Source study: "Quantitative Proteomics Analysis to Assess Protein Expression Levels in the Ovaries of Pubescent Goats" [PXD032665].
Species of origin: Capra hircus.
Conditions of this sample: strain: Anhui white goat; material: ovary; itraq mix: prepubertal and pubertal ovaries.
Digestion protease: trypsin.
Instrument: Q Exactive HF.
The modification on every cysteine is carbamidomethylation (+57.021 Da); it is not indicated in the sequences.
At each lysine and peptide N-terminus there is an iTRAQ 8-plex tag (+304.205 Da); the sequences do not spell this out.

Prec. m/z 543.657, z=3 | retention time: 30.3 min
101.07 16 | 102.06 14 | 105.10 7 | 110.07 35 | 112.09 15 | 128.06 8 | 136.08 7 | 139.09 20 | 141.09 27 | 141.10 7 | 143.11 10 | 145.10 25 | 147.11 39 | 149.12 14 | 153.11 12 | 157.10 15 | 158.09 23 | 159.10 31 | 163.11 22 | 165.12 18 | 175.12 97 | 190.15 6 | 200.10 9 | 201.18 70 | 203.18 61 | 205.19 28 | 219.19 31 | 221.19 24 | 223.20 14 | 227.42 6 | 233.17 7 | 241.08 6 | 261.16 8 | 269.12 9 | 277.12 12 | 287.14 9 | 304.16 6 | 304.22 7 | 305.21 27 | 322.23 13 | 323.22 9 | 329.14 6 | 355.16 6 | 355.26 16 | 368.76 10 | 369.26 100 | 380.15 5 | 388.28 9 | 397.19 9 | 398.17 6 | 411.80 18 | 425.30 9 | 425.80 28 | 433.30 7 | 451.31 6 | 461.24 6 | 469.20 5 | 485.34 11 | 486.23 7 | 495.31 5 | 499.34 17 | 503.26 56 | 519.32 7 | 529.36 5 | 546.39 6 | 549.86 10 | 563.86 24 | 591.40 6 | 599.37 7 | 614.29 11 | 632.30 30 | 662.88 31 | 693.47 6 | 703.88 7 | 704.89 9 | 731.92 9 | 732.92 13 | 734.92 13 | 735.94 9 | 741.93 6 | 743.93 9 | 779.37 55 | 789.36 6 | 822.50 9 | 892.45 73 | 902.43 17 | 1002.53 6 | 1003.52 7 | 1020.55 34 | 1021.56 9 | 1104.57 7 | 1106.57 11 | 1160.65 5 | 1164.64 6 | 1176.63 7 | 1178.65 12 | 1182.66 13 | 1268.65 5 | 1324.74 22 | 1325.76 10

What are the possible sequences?
  KLFEAQER (prob. 99%)

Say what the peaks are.
immonium Q (101.07), immonium E (102.06), immonium R-NH3 (112.09), y1-NH3+ (158.09), y1+ (175.12), y2-NH3+ (287.14), y2+ (304.16), int EAQ (329.14), b1++ (369.26), b2++ (425.80), int LFEA (461.24), y4-NH3+ (486.23), b3++ (499.34), y4+ (503.26), b4++ (563.86), b5++ (599.37), y5-H2O+ (614.29), y5+ (632.30), y6+ (779.37), y7+ (892.45)

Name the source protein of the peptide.
Cysteine--tRNA ligase, cytoplasmic (CARS1, A0A452FSZ5), residues 796 to 803; the same sequence is also encoded elsewhere (other genes: 1).

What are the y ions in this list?
y1, y2, y4, y5, y6 and y7.

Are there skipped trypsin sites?
Yes, 1: after K1.